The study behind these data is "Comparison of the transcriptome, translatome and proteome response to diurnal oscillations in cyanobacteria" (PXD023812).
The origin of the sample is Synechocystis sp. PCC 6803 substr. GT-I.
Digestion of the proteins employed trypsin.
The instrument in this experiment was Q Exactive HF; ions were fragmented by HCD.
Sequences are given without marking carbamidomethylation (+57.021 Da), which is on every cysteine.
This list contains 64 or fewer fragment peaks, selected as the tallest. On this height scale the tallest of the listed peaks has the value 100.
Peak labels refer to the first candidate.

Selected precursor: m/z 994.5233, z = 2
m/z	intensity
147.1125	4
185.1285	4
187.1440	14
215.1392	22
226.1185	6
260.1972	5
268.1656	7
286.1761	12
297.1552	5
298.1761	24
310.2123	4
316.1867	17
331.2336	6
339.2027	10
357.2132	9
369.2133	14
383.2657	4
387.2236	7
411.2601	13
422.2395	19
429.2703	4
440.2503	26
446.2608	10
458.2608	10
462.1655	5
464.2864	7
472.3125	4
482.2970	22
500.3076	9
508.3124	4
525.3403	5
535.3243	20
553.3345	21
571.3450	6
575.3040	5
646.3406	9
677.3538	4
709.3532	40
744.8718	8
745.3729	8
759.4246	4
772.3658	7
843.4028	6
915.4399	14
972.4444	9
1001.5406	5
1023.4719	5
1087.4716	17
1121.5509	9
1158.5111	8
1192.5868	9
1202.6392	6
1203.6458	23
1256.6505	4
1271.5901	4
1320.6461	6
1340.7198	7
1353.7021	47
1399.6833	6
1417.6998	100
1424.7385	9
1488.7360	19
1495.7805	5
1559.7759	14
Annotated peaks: 147.1125 (y1), 185.1285 (internal IA), 187.1440 (a2), 215.1392 (b2), 226.1185 (internal APG), 260.1972 (y2), 268.1656 (internal TIA-H2O), 286.1761 (internal TIA), 297.1552 (internal AAPG), 298.1761 (b3-H2O), 316.1867 (b3), 331.2336 (y3), 357.2132 (internal TIAA), 411.2601 (b4-H2O), 429.2703 (b4), 446.2608 (y4), 472.3125 (a5), 482.2970 (b5-H2O), 500.3076 (b5), 553.3345 (b6-H2O), 571.3450 (b6), 575.3040 (y5), 646.3406 (y6), 677.3538 (y14-CH4SO²⁺), 709.3532 (y14²⁺), 744.8718 (y15²⁺), 745.3729 (y15²⁺ 13C), 759.4246 (y7), 1121.5509 (y10), 1192.5868 (y11), 1256.6505 (y13-CH4SO), 1320.6461 (y13), 1353.7021 (y14-CH4SO), 1399.6833 (y14-H2O), 1417.6998 (y14), 1424.7385 (y15-CH4SO), 1488.7360 (y15), 1495.7805 (y16-CH4SO), 1559.7759 (y16)
Match: TLTIAAPGAASM[Oxidation]QLAEN[Deamidated]ALK
Match confidence: 99%
Molecular formula: C85H146N22O30S; Explained intensity: 68%; Cleavages seen: 15 of 19; Source protein: Orange carotenoid-binding protein (slr1963, P74102); Position in protein: 50-69; Measured neutral mass: 1987.032 Da; Order not fixed by the main ion series: T1-L2, G8-A9, S11-Q13